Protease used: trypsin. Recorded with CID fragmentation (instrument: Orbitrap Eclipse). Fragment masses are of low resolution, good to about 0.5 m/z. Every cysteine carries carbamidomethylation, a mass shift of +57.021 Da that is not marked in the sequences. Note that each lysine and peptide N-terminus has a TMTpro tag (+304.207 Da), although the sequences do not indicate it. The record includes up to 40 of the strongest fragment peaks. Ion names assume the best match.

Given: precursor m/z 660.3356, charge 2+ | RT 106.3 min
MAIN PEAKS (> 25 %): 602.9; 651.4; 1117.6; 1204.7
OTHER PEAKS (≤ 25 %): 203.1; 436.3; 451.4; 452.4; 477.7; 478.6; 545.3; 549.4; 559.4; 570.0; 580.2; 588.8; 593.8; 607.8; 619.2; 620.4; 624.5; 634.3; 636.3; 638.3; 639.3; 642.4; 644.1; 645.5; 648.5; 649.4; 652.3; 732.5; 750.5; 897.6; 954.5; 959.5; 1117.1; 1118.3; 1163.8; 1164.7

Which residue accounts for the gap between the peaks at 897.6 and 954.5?
The separation is 56.9, consistent with glycine (G) at residue mass 57.0.

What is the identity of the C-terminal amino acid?
Proline (P).

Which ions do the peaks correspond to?
y2 = 203.1, b1 = 436.3, b2 = 549.4, b3 = 636.3, b5 = 750.5, b6 = 897.6, b7 = 954.5, b8 = 1117.6, b9 = 1204.7, parent-18^2 = 651.4

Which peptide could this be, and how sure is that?
MLSGGFGYSP [very strong]

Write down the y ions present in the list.
y2.